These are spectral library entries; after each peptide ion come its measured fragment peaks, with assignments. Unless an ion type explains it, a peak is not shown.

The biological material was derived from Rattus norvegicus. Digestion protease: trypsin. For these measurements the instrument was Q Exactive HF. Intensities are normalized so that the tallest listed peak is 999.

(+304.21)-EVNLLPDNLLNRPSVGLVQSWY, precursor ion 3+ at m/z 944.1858
136.0757 = 54 <Imm-Y>
159.0917 = 813 <Imm-W>
198.0874 = 78 <internal QS-H2O>
213.0871 = 47 <internal PD>
216.0980 = 56 <internal QS>
228.1344 = 68 <internal NL>
246.1238 = 206 <internal SW-CO>
274.1188 = 258 <internal SW>
327.1301 = 136 <internal PDN>
368.1605 = 128 <y2>
434.2569 = 215 <b1>
440.2141 = 75 <internal LPDN>
533.3253 = 166 <b2>
565.2408 = 63 <y4-H2O>
647.3688 = 668 <b3>
732.4575 = 140 <a4>
760.4529 = 956 <b4>
845.5419 = 84 <a5>
873.5366 = 999 <b5>
1085.6174 = 110 <b7>
1312.7433 = 144 <b9>
1405.7227 = 109 <y12>
1518.8075 = 102 <y13>
1667.9760 = 67 <a12>
1695.9714 = 276 <b12>
1880.0548 = 109 <b14>
1951.1311 = 194 <a15>
1958.0135 = 95 <y17>
1979.1262 = 136 <b15>
2019.1284 = 62 <b16-NH3>
2131.2090 = 111 <b17-H2O>
2231.2778 = 57 <b18-NH3>
Confidence: 99%

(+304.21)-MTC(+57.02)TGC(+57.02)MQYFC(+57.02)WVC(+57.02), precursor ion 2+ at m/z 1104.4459
120.0808 = 170 <Imm-F>
136.0758 = 222 <Imm-Y>
159.0918 = 390 <Imm-W>
179.0486 = 342 <y1>
258.1604 = 176 <internal WV-CO>
260.1066 = 125 <y2-H2O>
278.1172 = 247 <y2>
283.1443 = 70 <internal YF-CO>
286.1552 = 79 <internal WV>
305.2148 = 77 <cleaved tag>
308.1065 = 147 <internal FC(+57.02)>
311.1394 = 54 <internal YF>
319.1225 = 238 <internal C(+57.02)W-CO>
347.1173 = 219 <internal C(+57.02)W>
420.1369 = 47 <internal C(+57.02)MQ>
436.2550 = 163 <b1>
446.1862 = 97 <y3-H2O>
464.1962 = 56 <y3>
471.1703 = 62 <internal YFC(+57.02)>
494.1862 = 63 <internal FC(+57.02)W>
537.3026 = 127 <b2>
697.3336 = 192 <b3>
798.3813 = 301 <b4>
837.3918 = 83 <b5-H2O>
855.4021 = 319 <b5>
987.4376 = 168 <a6>
1015.4334 = 999 <b6>
1118.4788 = 81 <a7>
1146.4742 = 522 <b7>
1246.5372 = 126 <a8>
1256.5175 = 62 <b8-H2O>
1274.5330 = 760 <b8>
1409.6042 = 119 <a9>
1437.5963 = 753 <b9>
1556.6721 = 64 <a10>
1584.6649 = 131 <b10>
Confidence: 99%

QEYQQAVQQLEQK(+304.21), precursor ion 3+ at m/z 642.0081
136.0758 = 323 <Imm-Y>
228.1344 = 110 <internal VQ>
240.0981 = 319 <b2-H2O>
243.1342 = 69 <internal LE>
257.1246 = 255 <internal QQ>
258.1086 = 162 <b2>
292.1295 = 142 <internal YQ>
299.1716 = 69 <internal QAV>
305.2147 = 160 <cleaved tag>
403.1615 = 120 <b3-H2O>
404.1455 = 68 <b3-NH3>
420.1880 = 96 <internal YQQ>
421.1720 = 141 <b3>
427.2302 = 72 <internal QQAV>
451.3203 = 999 <y1>
531.2202 = 107 <b4-H2O>
532.2031 = 92 <b4-NH3>
549.2308 = 180 <b4>
561.3720 = 70 <y2-H2O>
562.3521 = 443 <y2-NH3>
579.3791 = 645 <y2>
659.2795 = 118 <b5-H2O>
660.2623 = 169 <b5-NH3>
677.2897 = 293 <b5>
690.4116 = 214 <y3-H2O>
708.4220 = 718 <y3>
730.3163 = 213 <b6-H2O>
731.2999 = 345 <b6-NH3>
748.3269 = 502 <b6>
821.5061 = 310 <y4>
829.3844 = 117 <b7-H2O>
830.3716 = 90 <b7-NH3>
847.3951 = 257 <b7>
931.5546 = 76 <y5-H2O>
932.5396 = 61 <y5-NH3>
949.5655 = 68 <y5>
957.4380 = 70 <b8-H2O>
975.4538 = 64 <b8>
1059.6125 = 79 <y6-H2O>
1085.5004 = 81 <b9-H2O>
Confidence: 99%

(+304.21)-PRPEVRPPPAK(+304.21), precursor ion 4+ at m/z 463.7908
112.0868 = 26 <Imm-R-NH3>
305.2146 = 118 <cleaved tag>
451.3202 = 115 <y1>
482.2721 = 24 <internal RPEV>
522.3570 = 84 <y2>
558.3683 = 114 <b2>
619.4100 = 155 <y3>
716.4627 = 120 <y4>
784.4620 = 117 <b4>
813.5157 = 75 <y5>
883.5320 = 47 <b5>
1022.6066 = 456 <b6-NH3>
1039.6335 = 75 <b6>
1068.6858 = 60 <y7>
1119.6581 = 71 <b7-NH3>
1294.7808 = 180 <y9>
1373.8337 = 25 <a10>
1384.8024 = 39 <b10-NH3>
1401.8252 = 74 <b10>
1852.1422 = 999 <parent>
Confidence: 99%